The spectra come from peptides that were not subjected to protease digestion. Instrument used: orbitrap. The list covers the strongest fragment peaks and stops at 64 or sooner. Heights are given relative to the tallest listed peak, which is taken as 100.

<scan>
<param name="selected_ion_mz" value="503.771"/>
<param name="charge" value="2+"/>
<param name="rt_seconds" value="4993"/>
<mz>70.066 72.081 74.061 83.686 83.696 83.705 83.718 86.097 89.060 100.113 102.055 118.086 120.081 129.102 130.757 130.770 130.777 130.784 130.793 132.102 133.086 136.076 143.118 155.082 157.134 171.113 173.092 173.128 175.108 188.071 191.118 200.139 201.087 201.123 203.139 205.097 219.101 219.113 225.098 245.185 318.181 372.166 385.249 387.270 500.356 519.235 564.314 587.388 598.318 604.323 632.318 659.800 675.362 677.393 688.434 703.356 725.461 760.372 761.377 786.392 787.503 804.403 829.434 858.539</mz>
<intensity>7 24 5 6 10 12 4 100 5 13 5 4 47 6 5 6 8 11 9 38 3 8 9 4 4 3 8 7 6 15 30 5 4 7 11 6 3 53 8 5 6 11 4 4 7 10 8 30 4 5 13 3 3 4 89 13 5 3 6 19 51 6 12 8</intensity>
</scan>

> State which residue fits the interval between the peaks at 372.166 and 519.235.
Subtraction gives 147.069, which matches the residue mass of phenylalanine (F) (147.068).

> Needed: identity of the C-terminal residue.
L/I, leucine or isoleucine.

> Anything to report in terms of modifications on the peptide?
None.

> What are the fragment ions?
  86.097 immonium L/I
  120.081 immonium F
  132.102 y1
  786.392 b7-H2O
  632.318 b5
  703.356 b6
  203.139 y2
  372.166 b3
  519.235 b4
  225.098 b2
  804.403 b7
  604.323 a5
  74.061 immonium T
  675.362 a6

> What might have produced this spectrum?
1) SHFFLATAL, confident, 99%

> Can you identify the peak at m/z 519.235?
At m/z 519.235: b4, corresponding to the first 4 residues (SHFF), charge 1+.

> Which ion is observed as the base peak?
Ion: immonium L/I. m/z: 86.097. Corresponds to the immonium ion of leucine or isoleucine.

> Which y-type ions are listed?
y1 and y2.